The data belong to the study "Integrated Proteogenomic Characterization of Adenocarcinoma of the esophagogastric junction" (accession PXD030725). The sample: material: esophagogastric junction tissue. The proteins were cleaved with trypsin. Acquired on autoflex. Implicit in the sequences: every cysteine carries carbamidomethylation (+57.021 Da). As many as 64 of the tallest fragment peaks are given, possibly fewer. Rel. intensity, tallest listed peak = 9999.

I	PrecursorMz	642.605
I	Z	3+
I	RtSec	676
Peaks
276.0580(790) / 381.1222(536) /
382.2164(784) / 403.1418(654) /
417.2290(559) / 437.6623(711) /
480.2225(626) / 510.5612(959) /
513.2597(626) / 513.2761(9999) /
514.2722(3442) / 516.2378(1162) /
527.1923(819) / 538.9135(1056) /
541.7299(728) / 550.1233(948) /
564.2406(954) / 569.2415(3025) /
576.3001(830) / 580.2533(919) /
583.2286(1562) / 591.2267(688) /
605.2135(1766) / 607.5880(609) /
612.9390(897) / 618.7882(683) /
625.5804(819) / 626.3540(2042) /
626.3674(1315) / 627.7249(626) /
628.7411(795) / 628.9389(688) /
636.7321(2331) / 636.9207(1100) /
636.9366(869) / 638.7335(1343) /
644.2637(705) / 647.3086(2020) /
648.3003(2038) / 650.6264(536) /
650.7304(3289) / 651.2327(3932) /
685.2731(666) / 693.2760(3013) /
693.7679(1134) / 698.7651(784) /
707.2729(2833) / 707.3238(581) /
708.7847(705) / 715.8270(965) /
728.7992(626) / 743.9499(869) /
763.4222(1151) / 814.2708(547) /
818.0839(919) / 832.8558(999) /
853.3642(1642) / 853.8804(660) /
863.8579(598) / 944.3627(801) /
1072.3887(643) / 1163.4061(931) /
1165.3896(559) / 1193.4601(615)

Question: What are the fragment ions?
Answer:
y5: 513.2761
y6 +L: 626.3674
y7 +H: 763.4222
y7(2+): 382.2164
y11(2+): 618.7882
y12(2+) +G: 647.3086
y13(2+) +H: 715.8270
y15(2+) +CD: 853.3642
b3 +GYC: 381.1222
b10: 1163.4061
b11(2+) +H: 650.7304
b12(2+) +L: 707.2729
y13-NH3(2+): 707.3238
b12-NH3(2+): 698.7651
p-NH3(3+): 636.9366
int(GGQC): 403.1418
b11(2+) M+1: 651.2327

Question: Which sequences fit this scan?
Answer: GYCDHGGQCQHLPSGPR
Estimated probability: 99%